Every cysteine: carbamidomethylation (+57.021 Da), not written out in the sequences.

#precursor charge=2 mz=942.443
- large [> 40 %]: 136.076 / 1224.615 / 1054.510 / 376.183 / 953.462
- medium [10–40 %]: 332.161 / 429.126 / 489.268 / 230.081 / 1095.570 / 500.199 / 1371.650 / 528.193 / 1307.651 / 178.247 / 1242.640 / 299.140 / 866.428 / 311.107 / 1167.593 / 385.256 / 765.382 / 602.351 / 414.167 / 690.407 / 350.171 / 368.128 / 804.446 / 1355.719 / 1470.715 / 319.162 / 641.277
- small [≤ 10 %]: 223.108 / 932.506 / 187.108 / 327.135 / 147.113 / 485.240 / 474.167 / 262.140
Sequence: VSYYM[Oxidation]GLTSTM[Dioxidation]LLGGDK - probable, 90%
Mods: oxidation on M5 and dioxidation on M11 | Monoisotopic mass: 1882.8693 Da | Cleavages seen: 15 of 16 | Neutral mass: 1882.871 Da | Order not shown by the fragments: V1-S2
Peaks accounted for:
  136.076 immonium Y
  147.113 y1
  187.108 b2
  262.140 y2
  299.140 internal-YY-CO
  311.107 internal-YM[Oxidation]
  319.162 y3
  327.135 internal-YY
  332.161 b3-H2O
  350.171 b3
  368.128 internal-YM[Oxidation]G
  376.183 y4
  414.167 internal-SYY
  474.167 internal-YYM[Oxidation]
  489.268 y5
  602.351 y6
  765.382 y7
  866.428 y8
  953.462 y9
  1054.510 y10
  1167.593 y11
  1224.615 y12
  1307.651 y13-CH4SO
  1371.650 y13
  1470.715 y14-CH4SO

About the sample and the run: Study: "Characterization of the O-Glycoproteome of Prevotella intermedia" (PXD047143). Sampled organism(s): Prevotella intermedia ATCC 25611 = DSM 20706. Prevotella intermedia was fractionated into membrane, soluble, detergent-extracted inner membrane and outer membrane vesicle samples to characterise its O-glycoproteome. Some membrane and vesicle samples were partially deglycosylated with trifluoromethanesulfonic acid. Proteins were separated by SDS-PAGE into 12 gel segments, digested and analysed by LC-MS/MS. Conditions of this sample: strain: ATCC 25611. Digestion was done with trypsin. The mass spectrometer used for acquisition was Orbitrap Fusion Lumos.